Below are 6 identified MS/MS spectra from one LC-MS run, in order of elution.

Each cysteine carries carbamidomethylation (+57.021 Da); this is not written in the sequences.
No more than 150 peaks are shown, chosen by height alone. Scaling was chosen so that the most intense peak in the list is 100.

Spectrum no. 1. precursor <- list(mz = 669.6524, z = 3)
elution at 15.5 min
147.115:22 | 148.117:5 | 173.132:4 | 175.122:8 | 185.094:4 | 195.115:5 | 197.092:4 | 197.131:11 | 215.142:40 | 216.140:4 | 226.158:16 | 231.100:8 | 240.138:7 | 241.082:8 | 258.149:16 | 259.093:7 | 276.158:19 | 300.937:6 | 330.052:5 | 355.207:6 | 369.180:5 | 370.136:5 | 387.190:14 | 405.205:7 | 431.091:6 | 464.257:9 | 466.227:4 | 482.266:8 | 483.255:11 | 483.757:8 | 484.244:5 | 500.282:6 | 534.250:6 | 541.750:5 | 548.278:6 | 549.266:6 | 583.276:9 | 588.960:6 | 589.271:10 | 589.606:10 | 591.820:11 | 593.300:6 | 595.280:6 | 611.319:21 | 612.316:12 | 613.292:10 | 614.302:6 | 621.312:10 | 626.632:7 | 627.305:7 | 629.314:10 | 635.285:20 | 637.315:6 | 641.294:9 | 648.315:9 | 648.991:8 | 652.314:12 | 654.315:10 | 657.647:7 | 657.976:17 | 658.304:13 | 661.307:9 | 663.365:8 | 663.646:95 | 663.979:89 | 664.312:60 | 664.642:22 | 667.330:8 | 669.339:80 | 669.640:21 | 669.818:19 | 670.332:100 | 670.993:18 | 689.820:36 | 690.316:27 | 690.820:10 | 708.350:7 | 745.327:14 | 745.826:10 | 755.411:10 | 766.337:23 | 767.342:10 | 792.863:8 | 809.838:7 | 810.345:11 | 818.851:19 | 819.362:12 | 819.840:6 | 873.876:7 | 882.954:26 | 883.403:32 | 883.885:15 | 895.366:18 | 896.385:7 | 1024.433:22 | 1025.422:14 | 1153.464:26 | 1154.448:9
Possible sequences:
1) EIKEEPKEEEMTEEEK | 0.99
Precursor mass error: +15.7 ppm; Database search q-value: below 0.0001; Neutral mass: 2005.935 Da
Fragment annotation:
y_1 147.12
y_1 M+1 148.12
a_2 215.14
int PK 226.16
int TE 231.10
int EE-H2O 241.08
y_2-H2O 258.15
int EE 259.09
y_2 276.16
y_3-H2O 387.19
y_3 405.21
b_4-H2O 482.27
b_8-H2O 2+ 483.26
b_8-H2O 2+ M+1 483.76
int KEEP 484.24
b_4 500.28
y_4 534.25
b_9-NH3 2+ 548.28
b_5-H2O 611.32
int PKEEE 613.29
b_10 2+ 621.31
y_15 3+ 626.63
b_5 629.31
y_5 635.29
y_10 2+ 641.29
p-H2O 3+ 663.65
p-H2O 3+ M+1 663.98
p-H2O 3+ M+2 664.31
p-H2O 3+ M+3 664.64
y_11 2+ 689.82
y_11 2+ M+1 690.32
y_11 2+ M+2 690.82
b_6-H2O 708.35
y_12-H2O 2+ 745.33
y_12-H2O 2+ M+1 745.83
y_6 766.34
y_6 M+1 767.34
b_13-H2O 2+ 792.86
y_13-H2O 2+ 809.84
y_13-NH3 2+ 810.35
y_13 2+ 818.85
y_14-H2O 2+ 873.88
y_7 895.37
y_8 1024.43
y_9 1153.46

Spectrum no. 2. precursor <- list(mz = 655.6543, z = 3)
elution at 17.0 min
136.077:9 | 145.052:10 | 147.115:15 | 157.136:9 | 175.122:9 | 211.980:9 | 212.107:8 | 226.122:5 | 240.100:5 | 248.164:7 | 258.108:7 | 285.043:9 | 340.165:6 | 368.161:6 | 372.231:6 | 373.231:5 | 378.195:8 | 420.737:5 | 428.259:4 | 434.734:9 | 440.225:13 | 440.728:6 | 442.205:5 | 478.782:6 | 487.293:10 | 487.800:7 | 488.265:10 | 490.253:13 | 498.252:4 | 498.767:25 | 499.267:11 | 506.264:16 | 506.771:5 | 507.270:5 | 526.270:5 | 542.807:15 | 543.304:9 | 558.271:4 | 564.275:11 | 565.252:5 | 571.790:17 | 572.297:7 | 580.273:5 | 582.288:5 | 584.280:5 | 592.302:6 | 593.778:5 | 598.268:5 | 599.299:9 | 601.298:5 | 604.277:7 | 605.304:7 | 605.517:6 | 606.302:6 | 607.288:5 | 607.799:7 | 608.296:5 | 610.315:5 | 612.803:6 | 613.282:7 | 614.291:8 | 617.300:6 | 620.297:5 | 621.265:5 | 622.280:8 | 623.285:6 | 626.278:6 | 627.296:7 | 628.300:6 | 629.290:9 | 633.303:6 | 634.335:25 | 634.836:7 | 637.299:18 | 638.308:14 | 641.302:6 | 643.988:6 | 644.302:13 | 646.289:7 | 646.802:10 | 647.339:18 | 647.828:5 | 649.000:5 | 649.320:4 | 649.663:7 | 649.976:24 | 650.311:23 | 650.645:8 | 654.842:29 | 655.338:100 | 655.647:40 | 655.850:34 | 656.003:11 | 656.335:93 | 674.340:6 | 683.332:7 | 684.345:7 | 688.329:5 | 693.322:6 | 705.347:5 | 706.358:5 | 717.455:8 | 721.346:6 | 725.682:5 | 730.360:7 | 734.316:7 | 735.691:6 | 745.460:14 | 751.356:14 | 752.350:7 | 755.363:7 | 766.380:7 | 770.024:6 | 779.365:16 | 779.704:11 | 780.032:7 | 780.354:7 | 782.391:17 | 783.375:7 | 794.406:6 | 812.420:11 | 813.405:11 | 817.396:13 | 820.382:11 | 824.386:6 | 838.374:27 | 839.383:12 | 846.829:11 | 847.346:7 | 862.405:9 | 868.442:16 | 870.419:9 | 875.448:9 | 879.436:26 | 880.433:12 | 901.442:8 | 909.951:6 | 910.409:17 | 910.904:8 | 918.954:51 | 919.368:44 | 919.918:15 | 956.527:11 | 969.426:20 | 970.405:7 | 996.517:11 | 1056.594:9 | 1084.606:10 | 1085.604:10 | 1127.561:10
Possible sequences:
1) KPDREEIQMSNMGSNTK | 0.99
Precursor mass error: +16.2 ppm; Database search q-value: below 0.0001; Neutral mass: 1963.941 Da
Fragment annotation:
y_1 147.12
y_2 248.16
b_6 2+ 378.20
b_7 2+ 434.73
b_8-NH3 2+ 490.25
b_8 2+ 498.77
b_8 2+ M+1 499.27
y_5 506.26
y_5 M+1 507.27
b_9 2+ 564.28
b_10 2+ 607.80
b_10 2+ M+1 608.30
y_6 637.30
y_6 M+1 638.31
p-NH3 3+ 649.98
p-NH3 3+ M+1 650.31
p-NH3 3+ M+2 650.65
p 3+ 655.65
b_12-H2O 2+ 721.35
y_7-NH3 734.32
y_7 751.36
b_6 755.36
y_8-H2O 820.38
y_8 838.37
y_8 M+1 839.38
b_7 868.44
y_16-NH3 2+ 910.41
y_16-NH3 2+ M+1 910.90
y_9 969.43
b_8 996.52
b_9 1127.56

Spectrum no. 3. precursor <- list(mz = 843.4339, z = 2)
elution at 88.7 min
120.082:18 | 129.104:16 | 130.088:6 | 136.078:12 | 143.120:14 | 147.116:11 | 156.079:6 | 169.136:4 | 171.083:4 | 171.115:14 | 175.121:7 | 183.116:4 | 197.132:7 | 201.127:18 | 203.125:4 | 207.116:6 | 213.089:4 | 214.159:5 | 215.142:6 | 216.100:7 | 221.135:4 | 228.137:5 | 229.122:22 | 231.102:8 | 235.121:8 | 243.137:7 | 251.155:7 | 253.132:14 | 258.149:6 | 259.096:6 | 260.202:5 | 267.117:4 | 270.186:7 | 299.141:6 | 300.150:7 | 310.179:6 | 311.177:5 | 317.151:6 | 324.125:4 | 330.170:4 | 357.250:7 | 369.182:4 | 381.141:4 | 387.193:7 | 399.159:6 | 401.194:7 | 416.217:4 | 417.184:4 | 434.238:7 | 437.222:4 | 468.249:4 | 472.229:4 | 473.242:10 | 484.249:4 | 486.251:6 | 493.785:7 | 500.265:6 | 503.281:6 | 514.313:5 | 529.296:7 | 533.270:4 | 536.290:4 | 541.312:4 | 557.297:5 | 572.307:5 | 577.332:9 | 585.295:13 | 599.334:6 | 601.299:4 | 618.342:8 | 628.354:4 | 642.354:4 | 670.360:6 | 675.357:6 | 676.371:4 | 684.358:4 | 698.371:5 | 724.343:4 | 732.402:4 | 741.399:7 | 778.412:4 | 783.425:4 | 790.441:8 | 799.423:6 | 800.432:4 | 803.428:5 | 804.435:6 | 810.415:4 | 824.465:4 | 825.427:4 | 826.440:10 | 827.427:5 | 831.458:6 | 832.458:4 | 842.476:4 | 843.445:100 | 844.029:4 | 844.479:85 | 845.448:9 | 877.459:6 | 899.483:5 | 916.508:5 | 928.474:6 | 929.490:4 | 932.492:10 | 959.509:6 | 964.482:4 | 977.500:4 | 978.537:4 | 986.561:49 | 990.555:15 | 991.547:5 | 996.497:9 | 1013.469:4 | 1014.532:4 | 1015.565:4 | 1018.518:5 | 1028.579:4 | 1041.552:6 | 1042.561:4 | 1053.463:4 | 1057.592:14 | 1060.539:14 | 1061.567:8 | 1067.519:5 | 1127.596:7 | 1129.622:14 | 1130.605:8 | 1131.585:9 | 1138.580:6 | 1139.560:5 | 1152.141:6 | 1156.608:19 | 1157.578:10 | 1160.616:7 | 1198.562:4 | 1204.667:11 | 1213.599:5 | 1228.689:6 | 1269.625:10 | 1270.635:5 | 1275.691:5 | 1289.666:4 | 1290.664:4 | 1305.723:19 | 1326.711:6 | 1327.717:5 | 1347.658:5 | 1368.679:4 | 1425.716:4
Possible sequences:
1) EETGIDLENIVYYK | 0.90
Precursor mass error: +20.0 ppm; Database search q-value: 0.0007; Neutral mass: 1684.853 Da
Fragment annotation:
y_1-H2O 129.10
y_1-NH3 130.09
imm. Y 136.08
y_1 147.12
a_2 231.10
b_2 259.10
y_2 310.18
b_4-H2O 399.16
y_3 473.24
y_4 572.31
y_6 799.42
y_6 M+1 800.43
y_7 928.47
y_8 1041.55
y_8 M+1 1042.56
y_9-H2O 1138.58
y_9-NH3 1139.56
y_9 1156.61
b_11 1213.60
y_11 1326.71
y_11 M+1 1327.72
Further peaks fit a co-eluting peptide: QLPTSEAVVSAVSEAGASGITEAQAR, 3+, precursor 843.78. Ions: y_1 175.12, b_8 826.44, y_8 845.45, y_11 1060.54, y_12 1131.59, y_14 1347.66

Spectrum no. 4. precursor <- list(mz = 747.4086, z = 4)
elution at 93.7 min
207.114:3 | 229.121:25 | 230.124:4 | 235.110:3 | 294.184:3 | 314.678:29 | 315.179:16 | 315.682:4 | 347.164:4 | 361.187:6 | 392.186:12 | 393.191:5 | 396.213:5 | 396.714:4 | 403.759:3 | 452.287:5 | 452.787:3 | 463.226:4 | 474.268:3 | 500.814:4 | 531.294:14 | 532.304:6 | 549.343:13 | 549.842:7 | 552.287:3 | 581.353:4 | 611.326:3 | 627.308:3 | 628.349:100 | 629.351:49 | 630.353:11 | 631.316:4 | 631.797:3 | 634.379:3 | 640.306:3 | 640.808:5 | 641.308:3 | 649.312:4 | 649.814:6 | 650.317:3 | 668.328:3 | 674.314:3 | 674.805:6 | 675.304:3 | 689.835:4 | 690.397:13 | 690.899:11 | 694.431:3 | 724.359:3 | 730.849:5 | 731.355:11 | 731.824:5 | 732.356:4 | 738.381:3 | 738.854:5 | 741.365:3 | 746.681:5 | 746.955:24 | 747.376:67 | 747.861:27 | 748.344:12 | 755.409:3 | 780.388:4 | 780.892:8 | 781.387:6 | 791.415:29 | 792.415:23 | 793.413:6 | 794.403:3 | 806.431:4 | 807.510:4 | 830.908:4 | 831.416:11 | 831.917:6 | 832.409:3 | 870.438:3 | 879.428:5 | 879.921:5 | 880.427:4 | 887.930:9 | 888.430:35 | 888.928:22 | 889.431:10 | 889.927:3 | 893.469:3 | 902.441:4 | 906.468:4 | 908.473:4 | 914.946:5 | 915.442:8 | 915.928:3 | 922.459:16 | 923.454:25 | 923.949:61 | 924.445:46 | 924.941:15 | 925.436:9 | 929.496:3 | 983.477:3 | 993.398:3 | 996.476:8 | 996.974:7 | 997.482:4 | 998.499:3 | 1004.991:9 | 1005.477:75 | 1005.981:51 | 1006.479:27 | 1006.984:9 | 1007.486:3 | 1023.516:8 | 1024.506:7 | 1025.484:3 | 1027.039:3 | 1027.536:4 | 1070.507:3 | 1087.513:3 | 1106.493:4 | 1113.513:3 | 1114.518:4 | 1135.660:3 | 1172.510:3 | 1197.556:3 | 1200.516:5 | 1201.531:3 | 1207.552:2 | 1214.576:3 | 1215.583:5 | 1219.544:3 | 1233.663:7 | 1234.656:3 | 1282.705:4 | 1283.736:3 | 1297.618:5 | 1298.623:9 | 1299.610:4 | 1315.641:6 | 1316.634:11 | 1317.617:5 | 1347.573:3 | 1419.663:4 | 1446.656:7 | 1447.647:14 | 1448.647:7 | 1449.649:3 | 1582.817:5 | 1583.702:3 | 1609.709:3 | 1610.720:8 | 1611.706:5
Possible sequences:
1) GGLGVGEPGPLGGGGSGGPQMGLPPPPPALRPR | 0.90
Precursor mass error: +14.9 ppm; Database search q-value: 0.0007; Neutral mass: 2985.605 Da
Fragment annotation:
y_7 2+ 403.76
y_8 2+ 452.29
y_8 2+ M+1 452.79
y_9 2+ 500.81
y_10 2+ 549.34
y_10 2+ M+1 549.84
b_7-H2O 552.29
y_12 2+ 634.38
b_9 724.36
y_14-NH3 2+ 755.41
y_26 3+ 806.43
y_22 2+ 1027.04
y_22 2+ M+1 1027.54

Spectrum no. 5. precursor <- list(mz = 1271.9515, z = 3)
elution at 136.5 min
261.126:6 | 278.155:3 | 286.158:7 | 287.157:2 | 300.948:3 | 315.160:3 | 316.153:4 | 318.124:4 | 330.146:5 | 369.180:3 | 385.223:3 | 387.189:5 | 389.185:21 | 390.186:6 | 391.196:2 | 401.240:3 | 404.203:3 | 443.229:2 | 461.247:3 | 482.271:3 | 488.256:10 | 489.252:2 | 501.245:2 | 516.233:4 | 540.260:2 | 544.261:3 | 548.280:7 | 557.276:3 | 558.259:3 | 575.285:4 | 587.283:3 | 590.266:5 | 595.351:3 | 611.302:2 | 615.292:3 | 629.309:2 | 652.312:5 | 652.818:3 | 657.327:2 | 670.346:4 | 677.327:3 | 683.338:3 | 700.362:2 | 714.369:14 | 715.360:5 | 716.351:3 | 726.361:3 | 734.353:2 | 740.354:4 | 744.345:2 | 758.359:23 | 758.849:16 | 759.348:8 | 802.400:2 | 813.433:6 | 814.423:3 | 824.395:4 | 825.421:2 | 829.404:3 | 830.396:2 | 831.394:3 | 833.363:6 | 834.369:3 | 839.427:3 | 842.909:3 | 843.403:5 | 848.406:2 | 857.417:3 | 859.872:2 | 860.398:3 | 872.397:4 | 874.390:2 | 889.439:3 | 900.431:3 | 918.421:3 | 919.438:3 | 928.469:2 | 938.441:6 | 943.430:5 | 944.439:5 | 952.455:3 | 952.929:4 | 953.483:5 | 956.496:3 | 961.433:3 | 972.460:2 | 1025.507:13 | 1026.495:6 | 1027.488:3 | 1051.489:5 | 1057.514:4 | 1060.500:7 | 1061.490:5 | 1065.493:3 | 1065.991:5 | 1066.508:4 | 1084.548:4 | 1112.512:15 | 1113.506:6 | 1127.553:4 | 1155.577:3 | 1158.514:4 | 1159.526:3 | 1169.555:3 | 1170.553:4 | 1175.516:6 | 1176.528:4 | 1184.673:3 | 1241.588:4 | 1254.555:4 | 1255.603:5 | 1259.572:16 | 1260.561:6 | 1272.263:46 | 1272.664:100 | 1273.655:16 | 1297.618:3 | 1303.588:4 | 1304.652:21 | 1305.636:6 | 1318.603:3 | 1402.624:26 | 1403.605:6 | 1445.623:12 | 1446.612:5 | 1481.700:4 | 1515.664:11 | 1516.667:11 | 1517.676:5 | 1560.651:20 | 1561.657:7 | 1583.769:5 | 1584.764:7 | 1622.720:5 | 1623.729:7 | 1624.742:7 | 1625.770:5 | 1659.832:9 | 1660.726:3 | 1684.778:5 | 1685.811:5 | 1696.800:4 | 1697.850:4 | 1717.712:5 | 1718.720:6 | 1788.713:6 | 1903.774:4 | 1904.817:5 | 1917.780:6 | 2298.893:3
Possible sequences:
1) IMRPTDVPDTGLLCDLLWSDPDKDVQGWGENDR | 0.90
Precursor mass error: +14.5 ppm; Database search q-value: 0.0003; Neutral mass: 3812.833 Da
Fragment annotation:
int TDV 316.15
int DTGL 387.19
b_3 401.24
y_5 590.27
y_11 2+ 652.31
y_11 2+ M+1 652.82
int PDKDVQ 683.34
b_6 714.37
y_13 2+ 758.36
b_7 813.43
y_7 833.36
y_7 M+1 834.37
b_15 2+ 842.91
y_16-H2O 2+ 943.43
y_8 961.43
b_9 1025.51
y_9 1060.50
y_18 2+ 1065.49
y_18 2+ M+1 1065.99
y_10 1175.52
y_10 M+1 1176.53
y_21 2+ 1259.57
y_11 1303.59
y_13 1515.66
y_13 M+1 1516.67
y_13 M+2 1517.68
b_15 1684.78
b_30-H2O 2+ 1696.80
y_15 1717.71
y_15 M+1 1718.72

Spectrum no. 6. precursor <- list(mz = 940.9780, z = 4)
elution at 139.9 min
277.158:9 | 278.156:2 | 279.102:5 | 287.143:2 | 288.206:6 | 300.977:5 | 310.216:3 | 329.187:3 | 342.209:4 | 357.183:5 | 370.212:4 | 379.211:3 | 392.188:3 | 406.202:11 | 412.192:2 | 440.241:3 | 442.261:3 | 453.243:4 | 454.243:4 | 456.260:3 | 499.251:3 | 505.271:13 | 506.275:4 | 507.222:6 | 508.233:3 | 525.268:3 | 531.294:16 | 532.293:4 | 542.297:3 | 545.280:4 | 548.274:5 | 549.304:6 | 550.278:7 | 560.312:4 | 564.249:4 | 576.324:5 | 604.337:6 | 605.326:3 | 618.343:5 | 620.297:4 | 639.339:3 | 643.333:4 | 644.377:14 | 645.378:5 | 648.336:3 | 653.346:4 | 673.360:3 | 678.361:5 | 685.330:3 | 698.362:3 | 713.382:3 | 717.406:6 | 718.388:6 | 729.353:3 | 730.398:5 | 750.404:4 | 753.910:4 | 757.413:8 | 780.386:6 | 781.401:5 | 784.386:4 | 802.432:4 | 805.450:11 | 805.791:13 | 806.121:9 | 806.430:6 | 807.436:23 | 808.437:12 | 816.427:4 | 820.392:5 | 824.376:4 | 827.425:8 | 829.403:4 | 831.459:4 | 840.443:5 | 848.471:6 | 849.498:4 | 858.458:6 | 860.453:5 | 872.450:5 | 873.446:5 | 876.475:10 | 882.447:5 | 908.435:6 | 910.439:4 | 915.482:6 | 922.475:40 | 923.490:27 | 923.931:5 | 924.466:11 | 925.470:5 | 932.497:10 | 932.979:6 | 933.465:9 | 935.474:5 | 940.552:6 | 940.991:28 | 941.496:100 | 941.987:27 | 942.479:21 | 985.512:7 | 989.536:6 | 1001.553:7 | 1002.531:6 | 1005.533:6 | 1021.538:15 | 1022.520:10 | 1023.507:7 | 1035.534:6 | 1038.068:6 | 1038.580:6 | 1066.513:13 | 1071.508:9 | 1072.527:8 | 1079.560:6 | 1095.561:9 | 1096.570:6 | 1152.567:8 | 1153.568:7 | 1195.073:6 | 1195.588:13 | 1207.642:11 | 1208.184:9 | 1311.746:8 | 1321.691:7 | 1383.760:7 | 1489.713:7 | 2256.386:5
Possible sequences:
1) YLEVVLNTLQQASQAQVDKSDYDMVDYLNELR | 0.90
Precursor mass error: +14.0 ppm; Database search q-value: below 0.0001; Neutral mass: 3759.883 Da
Fragment annotation:
b_2 277.16
y_2 288.21
int LNT 329.19
int LQQ 370.21
b_3 406.20
b_4 505.27
b_4 M+1 506.28
y_4 531.29
y_4 M+1 532.29
b_5 604.34
y_5 644.38
y_5 M+1 645.38
b_6 717.41
y_6 807.44
y_6 M+1 808.44
b_7 831.46
b_8-NH3 915.48
y_7 922.48
b_8 932.50
y_8 1021.54
y_9 1152.57
y_9 M+1 1153.57
y_20 2+ 1195.07

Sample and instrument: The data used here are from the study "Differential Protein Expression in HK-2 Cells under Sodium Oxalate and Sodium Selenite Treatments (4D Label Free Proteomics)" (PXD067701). The sample was obtained from Homo sapiens. Sample details: strain: HK-2; material: cells; treatment: sodium oxalate. Proteins were cut into peptides with trypsin. MS instrument: Q Exactive | fragmentation: HCD.